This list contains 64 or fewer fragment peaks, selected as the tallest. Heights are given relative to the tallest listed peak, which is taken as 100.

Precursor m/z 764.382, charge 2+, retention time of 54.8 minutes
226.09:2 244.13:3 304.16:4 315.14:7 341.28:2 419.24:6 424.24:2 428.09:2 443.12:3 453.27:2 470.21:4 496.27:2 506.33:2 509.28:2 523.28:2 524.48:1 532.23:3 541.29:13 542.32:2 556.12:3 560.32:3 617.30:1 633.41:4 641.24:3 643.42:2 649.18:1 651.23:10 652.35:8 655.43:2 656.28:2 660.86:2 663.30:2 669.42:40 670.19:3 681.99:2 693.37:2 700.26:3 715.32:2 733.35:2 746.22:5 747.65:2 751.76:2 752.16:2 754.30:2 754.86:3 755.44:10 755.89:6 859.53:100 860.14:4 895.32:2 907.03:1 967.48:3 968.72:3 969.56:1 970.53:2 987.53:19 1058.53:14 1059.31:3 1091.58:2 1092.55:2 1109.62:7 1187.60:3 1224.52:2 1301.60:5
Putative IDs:
1) LINEAQPETIDER [very strong, 99%]
Modifications: none; Calculated monoisotopic mass: 1526.7577 Da; Backbone bonds with an ion: 9 of 12
Peak identities: y2 304.16, y3 419.24, y4 532.23, y5 633.41, y7 859.53, y8 987.53, y9 1058.53, y10 1187.60, y11 1301.60, b4 470.21, b5 541.29, b6 669.42, b10 1109.62, y8-NH3 970.53, b4-NH3 453.27, y11 2+ or b6-H2O 651.23, parent-H2O 2+ 755.44, b5 M+1 542.32

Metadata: Species sampled: Prymnesium parvum. Digestion: trypsin. How were the spectra acquired? On Orbitrap Fusion, using CID. Fragment masses are of low resolution, good to about 0.5 m/z.